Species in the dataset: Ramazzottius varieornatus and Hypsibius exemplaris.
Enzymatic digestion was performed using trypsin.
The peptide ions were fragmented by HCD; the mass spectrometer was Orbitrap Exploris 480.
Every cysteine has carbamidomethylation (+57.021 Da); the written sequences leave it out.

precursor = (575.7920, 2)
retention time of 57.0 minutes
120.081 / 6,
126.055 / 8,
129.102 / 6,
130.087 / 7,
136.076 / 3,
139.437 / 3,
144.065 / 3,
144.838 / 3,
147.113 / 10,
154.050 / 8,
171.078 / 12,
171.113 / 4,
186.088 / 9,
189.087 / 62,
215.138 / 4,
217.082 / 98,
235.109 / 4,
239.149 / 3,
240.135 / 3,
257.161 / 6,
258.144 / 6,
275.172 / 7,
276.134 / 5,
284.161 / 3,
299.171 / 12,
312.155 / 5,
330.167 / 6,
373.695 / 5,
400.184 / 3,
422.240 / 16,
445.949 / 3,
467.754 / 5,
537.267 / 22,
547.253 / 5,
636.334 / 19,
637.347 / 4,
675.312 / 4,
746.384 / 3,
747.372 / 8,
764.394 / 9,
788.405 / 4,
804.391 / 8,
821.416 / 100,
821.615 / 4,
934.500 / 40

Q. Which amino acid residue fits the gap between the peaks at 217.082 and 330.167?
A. The step is 113.085; leucine or isoleucine (L/I) has residue mass 113.084 and matches it.

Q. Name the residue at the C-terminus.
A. Lysine, K.

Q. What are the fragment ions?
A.
- y7, 821.416
- b2, 217.082
- a2, 189.087
- y8, 934.500
- y4, 537.267
- y5, 636.334
- y3, 422.240
- int. IGQ, 299.171
- y1, 147.113
- int. GQ, 186.088
- y6, 764.394
- y6-NH3, 747.372
- y7-NH3, 804.391
- y1-NH3, 130.087
- y2, 275.172
- b3, 330.167
- y2-NH3, 258.144
- y1-H2O, 129.102
- y2-H2O, 257.161
- imm F, 120.081
- y8 2+, 467.754
- b3-H2O, 312.155
- y6-H2O 2+, 373.695
- int. FQ, 276.134
- int. IG, 171.113
- int. GQVD, 400.184
- y6-H2O, 746.384

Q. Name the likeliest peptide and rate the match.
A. {"SEIGQVDFQK": "99%"}

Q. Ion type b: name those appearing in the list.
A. b2 and b3.

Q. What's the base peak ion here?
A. Peak at m/z 821.416, assigned y7: the last 7 residues (GQVDFQK), charge 1+.

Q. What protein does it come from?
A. Leukocyte elastase inhibitor C (BV898_10303, A0A1W0WKC9, Hypsibius exemplaris), residues 131 to 140.

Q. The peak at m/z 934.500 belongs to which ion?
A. For m/z 934.500, the assignment is y8: the last 8 residues (IGQVDFQK), charge 1+.